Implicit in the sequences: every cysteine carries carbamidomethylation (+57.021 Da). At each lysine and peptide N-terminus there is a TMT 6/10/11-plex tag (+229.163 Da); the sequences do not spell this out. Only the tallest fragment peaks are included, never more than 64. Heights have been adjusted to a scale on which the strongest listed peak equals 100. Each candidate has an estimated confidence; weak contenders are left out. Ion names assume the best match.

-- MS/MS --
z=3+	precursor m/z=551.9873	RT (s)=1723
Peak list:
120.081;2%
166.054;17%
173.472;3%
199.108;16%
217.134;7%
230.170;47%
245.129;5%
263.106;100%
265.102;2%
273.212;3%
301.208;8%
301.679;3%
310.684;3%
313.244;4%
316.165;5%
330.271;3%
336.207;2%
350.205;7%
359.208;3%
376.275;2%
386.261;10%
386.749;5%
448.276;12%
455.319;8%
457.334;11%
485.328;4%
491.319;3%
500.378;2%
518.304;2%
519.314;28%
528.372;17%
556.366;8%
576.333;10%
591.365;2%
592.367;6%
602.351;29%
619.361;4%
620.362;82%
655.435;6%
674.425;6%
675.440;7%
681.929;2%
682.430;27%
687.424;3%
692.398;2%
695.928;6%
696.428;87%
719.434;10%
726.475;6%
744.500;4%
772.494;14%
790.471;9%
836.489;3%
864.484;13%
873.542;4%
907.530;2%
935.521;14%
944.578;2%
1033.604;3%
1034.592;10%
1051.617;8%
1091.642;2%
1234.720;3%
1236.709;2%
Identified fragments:
166.054,y1 +M[Oxidation]
263.106,y2 +P
310.684,y3²⁺ +K
719.434,y4 +V
790.471,y5 +A
301.208,b1 +A
448.276,b2 +F
519.314,b3 +A
620.362,b4 +T
864.484,b6 +PF
935.521,b7 +A
1034.592,b8 +V
696.428,b9²⁺ +K
199.108,y2-CH4SO
556.366,y3-CH4SO
655.435,y4-CH4SO
726.475,y5-CH4SO
873.542,y6-CH4SO
602.351,b4-H2O
687.424,b9-H2O²⁺
273.212,a1
491.319,a3
592.367,a4
836.489,a6
907.530,a7
217.134,int. PF-CO
245.129,int. PF
316.165,int. PFA
455.319,int. KP
457.334,int. VK
528.372,int. AVK
675.440,int. FAVK
772.494,int. PFAVK
120.081,F immonium
230.170,whole tag
Suggested sequence: AFATPFAVKPM[Oxidation]
Match confidence: 0.99
Modified residues: oxidation on M11
Precursor error: +2.1 ppm
Share of listed intensity explained: 82%
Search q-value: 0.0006
Precursor neutral mass: 1652.940 Da
Cleavage: one end was not made by the enzyme
Residues whose order the peaks leave open: P5-F6

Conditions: organism=Chlamydomonas reinhardtii. The study examines extracellular vesicles released by the green microalga Chlamydomonas reinhardtii at different growth stages and under nitrogen depletion. EV proteomes were compared across logarithmic growth, nitrogen depletion and plateau (stationary) stage cultures, each in triplicate. Conditions of this sample: material: extracellular vesicles from culture medium. Digestion of the proteins employed trypsin. Mass spectrometer: Orbitrap Fusion. Fragmentation method: HCD.